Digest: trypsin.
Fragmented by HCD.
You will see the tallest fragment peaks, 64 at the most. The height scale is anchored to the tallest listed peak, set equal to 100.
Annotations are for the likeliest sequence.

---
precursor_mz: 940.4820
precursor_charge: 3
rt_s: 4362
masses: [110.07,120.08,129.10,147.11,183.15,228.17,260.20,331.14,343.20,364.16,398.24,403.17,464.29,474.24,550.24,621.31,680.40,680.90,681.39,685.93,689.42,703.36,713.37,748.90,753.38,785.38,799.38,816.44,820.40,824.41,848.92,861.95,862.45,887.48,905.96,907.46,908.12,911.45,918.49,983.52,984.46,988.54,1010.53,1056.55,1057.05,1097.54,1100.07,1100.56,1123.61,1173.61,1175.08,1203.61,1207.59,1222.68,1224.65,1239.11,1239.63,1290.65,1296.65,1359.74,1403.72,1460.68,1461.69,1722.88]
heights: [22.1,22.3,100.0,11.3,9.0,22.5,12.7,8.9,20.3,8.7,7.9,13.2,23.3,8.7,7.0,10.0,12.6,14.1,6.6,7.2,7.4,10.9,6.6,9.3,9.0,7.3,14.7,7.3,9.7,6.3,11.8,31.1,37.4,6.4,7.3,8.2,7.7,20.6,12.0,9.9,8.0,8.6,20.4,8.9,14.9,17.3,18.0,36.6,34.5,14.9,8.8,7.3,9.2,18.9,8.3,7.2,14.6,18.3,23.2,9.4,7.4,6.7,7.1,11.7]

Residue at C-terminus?
Lysine (K).

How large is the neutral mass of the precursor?
(m/z − 1.00728) × 3 = 2818.424 Da.

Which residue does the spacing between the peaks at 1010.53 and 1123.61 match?
Observed difference: 113.08. Matching residue: leucine or isoleucine (L/I). Residue mass: 113.08.

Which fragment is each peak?
147.11: y1 +K, 260.20: y2 +I, 464.29: y4 +GF, 753.38: y7 +SSD, 824.41: y8 +A, 911.45: y9 +S, 1010.53: y10 +V, 1123.61: y11 +I, 1222.68: y12 +V, 1359.74: y13 +H, 748.90: y14^2 +H, 1722.88: y16 +PE, 861.95: y16^2, 918.49: y17^2 +I, 1056.55: y19^2 +FE, 1100.07: y20^2 +S, 1173.61: y21^2 +F, 1239.11: y22^2 +M, 1296.65: y23^2 +D, 907.46: y24^3 +K, 228.17: b2 +VK, 343.20: b3 +D, 474.24: b4 +M, 621.31: b5 +F, 984.46: b8 +SFE, 1097.54: b9 +I, 1460.68: b12 +PEH, 799.38: b13^2 +H, 848.92: b14^2 +V, 129.10: y1-18, 364.16: int(SFE), 110.07: imm(H), 120.08: imm(F), 862.45: y16^2 iso1, 1057.05: y19^2 iso1, 1100.56: y20^2 iso1, 1461.69: b12 iso1

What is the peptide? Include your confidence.
VKDMFSFEIPEHHVIVSASSDGFIK
Chance of being right: 99%